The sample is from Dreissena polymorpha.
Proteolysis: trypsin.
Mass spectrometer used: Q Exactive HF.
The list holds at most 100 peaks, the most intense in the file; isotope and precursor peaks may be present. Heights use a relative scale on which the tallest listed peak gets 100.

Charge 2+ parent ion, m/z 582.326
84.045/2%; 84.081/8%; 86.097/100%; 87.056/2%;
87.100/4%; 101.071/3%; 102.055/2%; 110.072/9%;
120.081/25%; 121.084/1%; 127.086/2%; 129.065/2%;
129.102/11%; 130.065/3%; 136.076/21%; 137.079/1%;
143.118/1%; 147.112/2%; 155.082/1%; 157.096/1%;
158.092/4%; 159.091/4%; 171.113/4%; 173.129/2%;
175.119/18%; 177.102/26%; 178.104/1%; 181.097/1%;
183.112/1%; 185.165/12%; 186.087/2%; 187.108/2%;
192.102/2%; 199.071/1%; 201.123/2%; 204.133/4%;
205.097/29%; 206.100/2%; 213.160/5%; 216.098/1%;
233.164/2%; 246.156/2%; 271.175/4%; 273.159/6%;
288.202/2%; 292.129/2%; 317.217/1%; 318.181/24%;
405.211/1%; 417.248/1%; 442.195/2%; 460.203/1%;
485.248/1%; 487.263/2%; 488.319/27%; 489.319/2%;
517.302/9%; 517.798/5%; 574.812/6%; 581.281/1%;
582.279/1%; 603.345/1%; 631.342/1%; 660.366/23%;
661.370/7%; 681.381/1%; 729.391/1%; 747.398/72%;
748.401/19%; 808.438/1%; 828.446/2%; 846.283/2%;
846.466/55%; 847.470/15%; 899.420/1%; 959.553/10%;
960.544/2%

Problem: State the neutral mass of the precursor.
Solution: Subtract 1.00728 from the m/z and multiply the result by 2: 1162.637 Da.

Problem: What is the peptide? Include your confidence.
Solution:
1. GFIVSGDSIIR: 99%

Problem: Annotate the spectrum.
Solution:
ion	m/z
imm. L/I	86.097
imm. L/I 13C	87.100
imm. F	120.081
imm. F 13C	121.084
y1-NH3	158.092
internal-SI-CO	173.129
y1	175.119
a2	177.102
a2 13C	178.104
internal-SI-H2O	183.112
internal-IV-CO	185.165
internal-VS	187.108
internal-SI	201.123
b2	205.097
b2 13C	206.100
internal-IV	213.160
y2-NH3	271.175
y2	288.202
b3	318.181
b4	417.248
y4	488.319
y4 13C	489.319
y5	603.345
y6	660.366
y6 13C	661.370
y7-H2O	729.391
y7	747.398
y7 13C	748.401
y8	846.466
y8 13C	847.470
y9	959.553

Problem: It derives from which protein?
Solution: Uncharacterized protein (DPMN_089888, A0A9D4KXN5), residues 548 to 558 (other genes whose proteins hold it: 1).

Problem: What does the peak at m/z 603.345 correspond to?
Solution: The signal at m/z 603.345 is annotated y5: the last 5 residues (DSIIR), charge 1+.

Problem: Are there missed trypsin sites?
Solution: Zero.

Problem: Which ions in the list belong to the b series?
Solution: b2, b3 and b4.